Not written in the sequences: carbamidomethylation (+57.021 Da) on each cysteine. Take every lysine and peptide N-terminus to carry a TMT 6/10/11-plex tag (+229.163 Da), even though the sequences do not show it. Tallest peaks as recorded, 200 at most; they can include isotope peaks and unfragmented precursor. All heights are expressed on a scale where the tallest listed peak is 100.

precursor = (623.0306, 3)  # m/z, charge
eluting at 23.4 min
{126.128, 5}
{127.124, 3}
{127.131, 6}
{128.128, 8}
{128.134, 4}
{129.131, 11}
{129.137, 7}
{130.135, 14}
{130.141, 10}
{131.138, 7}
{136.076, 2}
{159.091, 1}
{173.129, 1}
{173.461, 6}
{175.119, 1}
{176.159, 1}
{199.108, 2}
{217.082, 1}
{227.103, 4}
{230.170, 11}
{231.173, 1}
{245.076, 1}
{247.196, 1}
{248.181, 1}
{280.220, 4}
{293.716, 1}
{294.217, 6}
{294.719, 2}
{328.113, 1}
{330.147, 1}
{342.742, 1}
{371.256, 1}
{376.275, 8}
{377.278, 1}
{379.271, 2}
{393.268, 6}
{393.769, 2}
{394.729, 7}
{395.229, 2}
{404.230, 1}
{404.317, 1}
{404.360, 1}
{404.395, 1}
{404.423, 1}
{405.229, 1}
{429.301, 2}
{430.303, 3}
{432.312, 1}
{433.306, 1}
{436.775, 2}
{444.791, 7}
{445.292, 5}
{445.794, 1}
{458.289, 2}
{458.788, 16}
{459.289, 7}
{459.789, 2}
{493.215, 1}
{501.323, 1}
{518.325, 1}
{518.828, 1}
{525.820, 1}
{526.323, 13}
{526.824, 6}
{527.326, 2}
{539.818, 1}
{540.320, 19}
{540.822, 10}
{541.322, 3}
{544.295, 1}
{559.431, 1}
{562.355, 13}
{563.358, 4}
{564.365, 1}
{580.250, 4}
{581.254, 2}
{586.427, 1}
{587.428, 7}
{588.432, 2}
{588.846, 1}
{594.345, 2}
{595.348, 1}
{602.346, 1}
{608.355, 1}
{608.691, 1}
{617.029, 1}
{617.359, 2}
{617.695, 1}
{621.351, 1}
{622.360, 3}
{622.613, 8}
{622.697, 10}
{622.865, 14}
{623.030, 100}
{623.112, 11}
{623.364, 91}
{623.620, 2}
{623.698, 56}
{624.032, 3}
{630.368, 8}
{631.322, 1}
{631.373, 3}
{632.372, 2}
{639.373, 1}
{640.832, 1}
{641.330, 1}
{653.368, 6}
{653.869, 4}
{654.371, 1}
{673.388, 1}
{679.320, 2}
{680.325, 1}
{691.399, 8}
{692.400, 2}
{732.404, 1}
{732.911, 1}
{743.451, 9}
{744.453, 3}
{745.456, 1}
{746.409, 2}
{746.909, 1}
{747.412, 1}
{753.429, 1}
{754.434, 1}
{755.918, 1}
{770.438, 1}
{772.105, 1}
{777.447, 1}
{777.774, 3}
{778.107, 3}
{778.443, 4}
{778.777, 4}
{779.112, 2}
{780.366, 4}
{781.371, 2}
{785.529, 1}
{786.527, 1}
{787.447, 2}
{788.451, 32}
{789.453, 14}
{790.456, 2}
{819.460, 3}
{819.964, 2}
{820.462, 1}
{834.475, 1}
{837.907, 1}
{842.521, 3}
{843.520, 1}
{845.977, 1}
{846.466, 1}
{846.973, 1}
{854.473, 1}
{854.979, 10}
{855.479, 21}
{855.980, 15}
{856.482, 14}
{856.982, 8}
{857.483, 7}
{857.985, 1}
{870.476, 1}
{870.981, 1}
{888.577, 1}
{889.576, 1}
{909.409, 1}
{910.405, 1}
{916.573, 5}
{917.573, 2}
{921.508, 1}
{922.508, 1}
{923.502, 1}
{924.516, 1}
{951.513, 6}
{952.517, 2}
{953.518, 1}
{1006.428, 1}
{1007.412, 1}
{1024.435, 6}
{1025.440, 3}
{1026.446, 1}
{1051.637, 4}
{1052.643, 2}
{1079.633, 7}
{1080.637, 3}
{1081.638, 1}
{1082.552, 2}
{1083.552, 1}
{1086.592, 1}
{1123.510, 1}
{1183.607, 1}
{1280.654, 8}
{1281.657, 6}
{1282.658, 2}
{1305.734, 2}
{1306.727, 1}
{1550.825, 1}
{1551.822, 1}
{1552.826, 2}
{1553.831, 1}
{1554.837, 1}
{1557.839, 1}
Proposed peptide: KPTMYPEWK
Conf.: confident
Modified residues: only the fixed ones | Molecular formula: C80[13C]12H142N15[15N]3O20S | Calculated mass: 1866.0682 Da | Precursor mass error: +0.9 ppm | Intensity explained: 66% | Bonds covered: 8 of 8 | Order not fixed by the main ion series: none
Annotated peaks: precursor³⁺ = 623.03 | precursor³⁺ isotope = 623.36 | precursor³⁺ 2nd isotope = 623.70 | y4 = 788.45 | b5²⁺ = 540.32 | b4²⁺ = 458.79 | reporter ion = 130.14 | y4 isotope = 789.45 | y2 = 562.36 | reporter ion = 129.13 | intact tag = 230.17 | b5²⁺ isotope = 540.82 | reporter ion = 130.14 | y1 = 376.28 | y8 = 1280.65 | reporter ion = 128.13 | y3 = 691.40 | reporter ion = 129.14 | y4²⁺ = 394.73 | b1 = 587.43 | b5 = 1079.63 | reporter ion = 131.14 | b4²⁺ isotope = 459.29 | reporter ion = 127.13 | y5 = 951.51 | b7²⁺ = 653.37 | b3²⁺ = 393.27 | b1²⁺ = 294.22 | y8 isotope = 1281.66 | reporter ion = 126.13 | b4 = 916.57 | b7²⁺ isotope = 653.87 | a5 = 1051.64 | int(PE) = 227.10 | y2 isotope = 563.36 | reporter ion = 128.13 | precursor³⁺ 3rd isotope = 624.03 | reporter ion = 127.12 | b5 isotope = 1080.64 | b5²⁺ 2nd isotope = 541.32 | y4 2nd isotope = 790.46 | precursor-NH3³⁺ = 617.36 | imm Y = 136.08 | b7 = 1305.73 | y4²⁺ isotope = 395.23 | b4²⁺ 2nd isotope = 459.79 | a5 isotope = 1052.64 | int(PT) = 199.11 | y5 isotope = 952.52 | y6 = 1082.55 | b4 isotope = 917.57 | y8 2nd isotope = 1282.66 | y3 isotope = 692.40 | b1 isotope = 588.43 | b3²⁺ isotope = 393.77 | b1²⁺ isotope = 294.72 | b8²⁺ = 746.41 | y6 isotope = 1083.55 | a1 = 559.43 | b5 2nd isotope = 1081.64 | a4 = 888.58 | precursor-H2O³⁺ = 617.03 | y7 = 1183.61 | imm W = 159.09 | b7 isotope = 1306.73 | int(PTMY) = 493.22 | y1 isotope = 377.28 | b8²⁺ isotope = 746.91 | b3 = 785.53 | b7²⁺ 2nd isotope = 654.37 | b6²⁺ = 588.85 | y5 2nd isotope = 953.52 | y8²⁺ = 640.83 | intact tag isotope = 231.17 | a4 isotope = 889.58 | y8²⁺ isotope = 641.33 | int(PTM) = 330.15 | precursor-NH3³⁺ isotope = 617.70 | y3-H2O = 673.39 | y4-H2O = 770.44 | b8²⁺ 2nd isotope = 747.41 | b2²⁺ = 342.74 | y2 2nd isotope = 564.37 | b3 isotope = 786.53

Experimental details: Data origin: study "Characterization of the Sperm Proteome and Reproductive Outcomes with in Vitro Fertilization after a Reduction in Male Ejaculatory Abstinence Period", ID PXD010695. The sample was sourced from Homo sapiens. The sample: material: sperm from semen; clinical group: normal. Peptides were generated by digestion with trypsin. Tandem mass spectra were obtained on Orbitrap Fusion by means of HCD fragmentation.